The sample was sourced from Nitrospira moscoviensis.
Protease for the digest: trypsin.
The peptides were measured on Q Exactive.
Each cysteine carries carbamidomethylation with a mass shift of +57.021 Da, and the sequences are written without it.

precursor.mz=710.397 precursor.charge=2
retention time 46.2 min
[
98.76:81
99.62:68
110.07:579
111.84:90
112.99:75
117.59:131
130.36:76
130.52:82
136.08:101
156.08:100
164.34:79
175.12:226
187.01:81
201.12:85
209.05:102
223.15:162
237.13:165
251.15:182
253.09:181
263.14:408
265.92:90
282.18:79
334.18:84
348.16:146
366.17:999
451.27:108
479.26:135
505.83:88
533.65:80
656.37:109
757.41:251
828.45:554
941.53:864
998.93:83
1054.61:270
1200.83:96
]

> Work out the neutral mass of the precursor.
The expression (m/z − 1.00728) × 2 evaluates to 1418.779 Da.

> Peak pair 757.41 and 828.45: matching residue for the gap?
The spacing of 71.04 matches alanine (A), whose residue mass is 71.04.

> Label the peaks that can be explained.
{"y1 +R": 175.12, "y6": 656.37, "y7 +T": 757.41, "y8 +A": 828.45, "y9 +L": 941.53, "y10 +I": 1054.61, "b3 +IDH": 366.17, "b4 +I": 479.26, "b3-H2O": 348.16, "a2": 201.12, "internal-HI-CO": 223.15, "internal-HI": 251.15, "internal-DH": 253.09, "internal-APL": 282.18, "Imm-H": 110.07}

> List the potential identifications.
IDHILATAPLAER
Confidence: near certain
Competing matches: none